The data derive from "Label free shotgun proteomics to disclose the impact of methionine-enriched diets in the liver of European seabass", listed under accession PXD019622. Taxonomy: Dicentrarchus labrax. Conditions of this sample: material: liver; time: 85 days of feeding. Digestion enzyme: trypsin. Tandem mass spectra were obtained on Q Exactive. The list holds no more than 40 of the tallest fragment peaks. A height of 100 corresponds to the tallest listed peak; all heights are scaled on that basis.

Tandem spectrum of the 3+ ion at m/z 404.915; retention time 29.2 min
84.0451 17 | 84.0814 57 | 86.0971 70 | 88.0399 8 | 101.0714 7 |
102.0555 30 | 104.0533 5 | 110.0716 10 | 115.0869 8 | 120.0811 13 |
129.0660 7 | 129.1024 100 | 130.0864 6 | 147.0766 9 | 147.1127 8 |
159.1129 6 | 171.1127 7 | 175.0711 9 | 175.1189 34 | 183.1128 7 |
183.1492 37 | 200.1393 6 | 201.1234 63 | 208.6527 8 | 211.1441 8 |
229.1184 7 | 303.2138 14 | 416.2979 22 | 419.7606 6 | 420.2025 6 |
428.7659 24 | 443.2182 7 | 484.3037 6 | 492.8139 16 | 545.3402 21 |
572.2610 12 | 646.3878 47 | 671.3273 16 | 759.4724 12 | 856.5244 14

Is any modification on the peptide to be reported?
Negative.

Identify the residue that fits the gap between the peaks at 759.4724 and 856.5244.
The gap equals 97.0520 and corresponds to proline (P), which has a residue mass of 97.0528.

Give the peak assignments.
175.1189 = y(1) +R, 646.3878 = y(5), 759.4724 = y(6) +I, 856.5244 = y(7) +P, 428.7659 = y(7)++, 492.8139 = y(8)++ +K, 229.1184 = b(2) +EV, 419.7606 = y(7)-H2O++, 484.3037 = y(8)-NH3++, 102.0555 = a(1), 201.1234 = a(2), 183.1492 = internal-PI-CO, 211.1441 = internal-PI, 84.0451 = immonium E-H2O, 84.0814 = immonium K-NH3, 86.0971 = immonium L/I

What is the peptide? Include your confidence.
1. EVKPILTKER	0.90
2. EVKPITLKER	0.05
These differ by one swap of neighbours.

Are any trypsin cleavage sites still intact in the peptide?
1; cleavage was missed after K8.

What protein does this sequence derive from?
Cadherin domain-containing protein (A0A8C4EVH0), residues 365 to 374.

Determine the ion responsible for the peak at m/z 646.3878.
At m/z 646.3878: y(5), corresponding to the last 5 residues (LTKER), charge 1+.

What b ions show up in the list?
b2.